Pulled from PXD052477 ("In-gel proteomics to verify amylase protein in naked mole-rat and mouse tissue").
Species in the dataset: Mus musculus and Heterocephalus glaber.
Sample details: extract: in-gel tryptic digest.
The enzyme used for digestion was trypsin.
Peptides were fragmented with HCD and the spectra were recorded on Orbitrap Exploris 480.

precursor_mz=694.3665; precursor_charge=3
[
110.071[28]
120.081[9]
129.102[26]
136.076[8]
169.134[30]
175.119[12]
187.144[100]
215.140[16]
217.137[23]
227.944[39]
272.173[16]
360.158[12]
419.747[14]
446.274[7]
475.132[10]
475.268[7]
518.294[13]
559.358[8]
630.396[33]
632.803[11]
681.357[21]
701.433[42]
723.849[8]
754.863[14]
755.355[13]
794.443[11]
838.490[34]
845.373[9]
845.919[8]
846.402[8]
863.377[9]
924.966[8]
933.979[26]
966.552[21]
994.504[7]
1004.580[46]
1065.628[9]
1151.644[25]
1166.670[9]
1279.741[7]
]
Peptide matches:
1. TIEDDDLKFPLIYGEGKK 90%
Modifications: none
Formula: C95H149N21O31
Calculated monoisotopic mass: 2080.0728 Da
Precursor error: +2.3 ppm
Explained intensity: 43%
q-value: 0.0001
Observed mass: 2080.078 Da
Annotation: imm(F) at 120.081 | y1-18 at 129.102 | imm(Y) at 136.076 | a2 at 187.144 | b2 at 215.140 | internal EDDD at 475.132 | y5 at 518.294 | y6 at 681.357 | y7 at 794.443 | y16-18^2 at 924.966 | y16^2 at 933.979 | y9 at 1004.580 | y10 at 1151.644 | y11 at 1279.741
Probable co-eluting peptide: LMDLLDRHVEDGNVTVQHAALSALR/4 at m/z 694.12, with y1 at 175.119 | b3 at 360.158 | y4 at 446.274 | y5 at 559.358 | y6 at 630.396 | y7 at 701.433 | y8 at 838.490 | y9 at 966.552 | y11 at 1166.670